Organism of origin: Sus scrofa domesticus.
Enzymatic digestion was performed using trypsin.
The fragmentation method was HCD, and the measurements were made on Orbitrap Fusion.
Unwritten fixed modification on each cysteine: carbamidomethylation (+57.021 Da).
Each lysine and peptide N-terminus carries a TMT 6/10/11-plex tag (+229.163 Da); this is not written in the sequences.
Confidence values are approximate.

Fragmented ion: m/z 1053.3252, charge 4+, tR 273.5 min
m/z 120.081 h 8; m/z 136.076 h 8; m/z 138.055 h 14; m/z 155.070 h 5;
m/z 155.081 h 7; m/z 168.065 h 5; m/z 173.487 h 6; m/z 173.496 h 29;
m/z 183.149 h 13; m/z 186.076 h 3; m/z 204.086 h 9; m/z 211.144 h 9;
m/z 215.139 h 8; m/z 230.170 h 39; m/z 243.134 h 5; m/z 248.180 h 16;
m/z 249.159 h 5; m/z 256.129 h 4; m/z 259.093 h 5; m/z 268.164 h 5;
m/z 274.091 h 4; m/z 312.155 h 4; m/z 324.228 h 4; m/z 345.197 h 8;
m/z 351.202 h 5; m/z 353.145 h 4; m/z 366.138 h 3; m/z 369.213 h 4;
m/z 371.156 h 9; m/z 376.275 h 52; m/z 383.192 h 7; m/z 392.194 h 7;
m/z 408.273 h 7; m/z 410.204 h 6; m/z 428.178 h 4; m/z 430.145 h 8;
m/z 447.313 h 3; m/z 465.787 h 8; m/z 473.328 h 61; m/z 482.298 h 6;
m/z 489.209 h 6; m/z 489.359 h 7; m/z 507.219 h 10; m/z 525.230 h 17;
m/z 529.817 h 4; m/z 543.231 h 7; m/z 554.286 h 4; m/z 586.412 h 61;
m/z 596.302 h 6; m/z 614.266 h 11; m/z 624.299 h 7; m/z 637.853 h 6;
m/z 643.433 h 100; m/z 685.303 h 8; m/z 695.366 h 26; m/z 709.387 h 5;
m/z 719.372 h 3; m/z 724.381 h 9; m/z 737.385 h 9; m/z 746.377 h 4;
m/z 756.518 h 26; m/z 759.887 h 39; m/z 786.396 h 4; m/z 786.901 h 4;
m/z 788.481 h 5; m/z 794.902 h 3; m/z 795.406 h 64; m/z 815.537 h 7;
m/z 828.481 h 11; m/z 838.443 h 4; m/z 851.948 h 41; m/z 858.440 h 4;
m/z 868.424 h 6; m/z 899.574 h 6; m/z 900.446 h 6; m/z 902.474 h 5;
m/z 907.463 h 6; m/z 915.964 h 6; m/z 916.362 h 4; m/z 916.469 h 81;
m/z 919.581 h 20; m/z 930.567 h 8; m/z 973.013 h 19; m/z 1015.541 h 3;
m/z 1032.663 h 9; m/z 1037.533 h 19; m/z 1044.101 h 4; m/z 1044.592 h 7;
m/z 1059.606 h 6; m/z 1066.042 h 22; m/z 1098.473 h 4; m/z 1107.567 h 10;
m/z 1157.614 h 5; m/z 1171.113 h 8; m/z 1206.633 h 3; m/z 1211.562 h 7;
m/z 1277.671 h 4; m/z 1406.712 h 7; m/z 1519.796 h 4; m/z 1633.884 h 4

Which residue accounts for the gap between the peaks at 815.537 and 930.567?
The gap is 115.030, which matches aspartate (D), residue mass 115.027.

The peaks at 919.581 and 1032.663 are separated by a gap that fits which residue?
Gap of 113.082 observed, consistent with residue mass 113.084 for leucine or isoleucine (L/I).

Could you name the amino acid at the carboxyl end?
K (lysine).

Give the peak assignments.
376.275 y1 +K, 489.359 y2 +L, 586.412 y3 +P, 643.433 y4 +G, 756.518 y5 +I, 919.581 y6 +Y, 1032.663 y7 +L, 828.481 y14^2, 815.537 b3 +KLD, 408.273 b3^2, 930.567 b4 +D, 465.787 b4^2, 529.817 b5^2 +Q, 637.853 b7^2 +SE, 695.366 b8^2 +D, 759.887 b9^2 +E, 795.406 b10^2 +A, 851.948 b11^2 +L, 916.469 b12^2 +E, 973.013 b13^2 +L, 1037.533 b14^2 +E, 1066.042 b15^2 +G, 1171.113 b17^2 +PL, 786.396 b10-H2O^2, 907.463 b12-H2O^2, 155.081 GP internal, 183.149 PL-CO internal, 211.144 PL internal, 215.139 IT internal, 243.134 LE internal, 256.129 TPG internal, 268.164 GPL internal, 324.228 PLI internal, 369.213 ITPG internal, 371.156 PGTD internal, 410.204 PGPGT internal, 525.230 PGPGTD internal, 136.076 immonium Y, 230.170 cleaved tag, 786.901 b10-H2O^2 iso1

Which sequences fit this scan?
KLDDQSEDEALELEGPLITPGPGTDVLYIGPLK
Est. probability: 0.99